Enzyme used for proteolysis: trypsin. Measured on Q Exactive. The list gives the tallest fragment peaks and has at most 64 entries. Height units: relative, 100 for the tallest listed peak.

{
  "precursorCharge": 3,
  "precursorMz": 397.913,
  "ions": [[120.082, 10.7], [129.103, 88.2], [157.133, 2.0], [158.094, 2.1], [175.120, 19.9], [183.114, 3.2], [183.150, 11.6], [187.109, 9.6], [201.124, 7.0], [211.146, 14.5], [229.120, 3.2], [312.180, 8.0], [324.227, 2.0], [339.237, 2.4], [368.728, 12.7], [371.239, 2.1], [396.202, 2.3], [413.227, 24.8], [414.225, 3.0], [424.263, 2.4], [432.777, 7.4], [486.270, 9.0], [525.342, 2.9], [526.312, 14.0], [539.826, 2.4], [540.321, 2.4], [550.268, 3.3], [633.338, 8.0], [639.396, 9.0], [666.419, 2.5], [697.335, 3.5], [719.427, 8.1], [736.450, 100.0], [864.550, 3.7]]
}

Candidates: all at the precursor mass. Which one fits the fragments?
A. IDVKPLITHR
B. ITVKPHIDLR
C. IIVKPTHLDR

Option A. Compare the matched b and y ions: 12 for A, 2 for B and 2 for C.

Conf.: secure, 99%
Annotated peaks:
175.120 → y1
312.180 → y2
413.227 → y3
526.312 → y4
639.396 → y5
736.450 → y6
368.728 → y6++
864.550 → y7
432.777 → y7++
539.826 → y9++
229.120 → b2
666.419 → b6
158.094 → y1-NH3
396.202 → y3-NH3
719.427 → y6-NH3
424.263 → y7-NH3++
201.124 → a2
183.150 → int(PL-CO)
211.146 → int(PL)
324.227 → int(PLI)